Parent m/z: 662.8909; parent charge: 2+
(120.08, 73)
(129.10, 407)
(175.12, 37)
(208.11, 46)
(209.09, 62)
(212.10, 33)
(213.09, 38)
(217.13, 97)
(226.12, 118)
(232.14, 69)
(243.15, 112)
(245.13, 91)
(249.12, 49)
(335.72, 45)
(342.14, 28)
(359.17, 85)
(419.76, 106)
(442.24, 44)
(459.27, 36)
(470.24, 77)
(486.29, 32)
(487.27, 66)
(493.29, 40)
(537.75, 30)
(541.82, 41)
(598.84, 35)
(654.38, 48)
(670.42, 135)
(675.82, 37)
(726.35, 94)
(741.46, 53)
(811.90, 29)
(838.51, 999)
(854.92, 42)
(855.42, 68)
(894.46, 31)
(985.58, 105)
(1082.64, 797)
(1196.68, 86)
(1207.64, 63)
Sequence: KNPFPAPVLSVR
Posterior probability: 99%
Formula: C62H101N17O15; Monoisotopic mass: 1323.7663 Da; Precursor mass error: +0.7 ppm; Intensity explained: 74%; Bonds covered: 7 of 11; From protein: assimilatory sulfite reductase (NADPH) (Amuc_0631, B2UPJ1); Position in protein: 9-20; Order not shown by the fragments: P7-V11
Peak labels: y1 175.12, y6 670.42, y6 2+ 335.72, y7 741.46, y8 838.51, y8 2+ 419.76, y9 985.58, y9 2+ 493.29, y10 1082.64, y10 2+ 541.82, y11 1196.68, y11 2+ 598.84, b2 243.15, b4 487.27, b2-NH3 226.12, b4-NH3 470.24, a4 459.27, parent-NH3 2+ 654.38, NP internal 212.10, PF-CO internal 217.13, PF internal 245.13, NPF internal 359.17, Imm-F 120.08

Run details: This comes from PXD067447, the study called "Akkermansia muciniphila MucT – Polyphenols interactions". Source organism: Akkermansia muciniphila ATCC BAA-835. Sample conditions: strain: MucT (ATCC BAA-835); material: cells; medium: basal medium; treatment: vehicle control; time: 21 h. The digestion used trypsin. These are HCD spectra acquired on Orbitrap Exploris 480.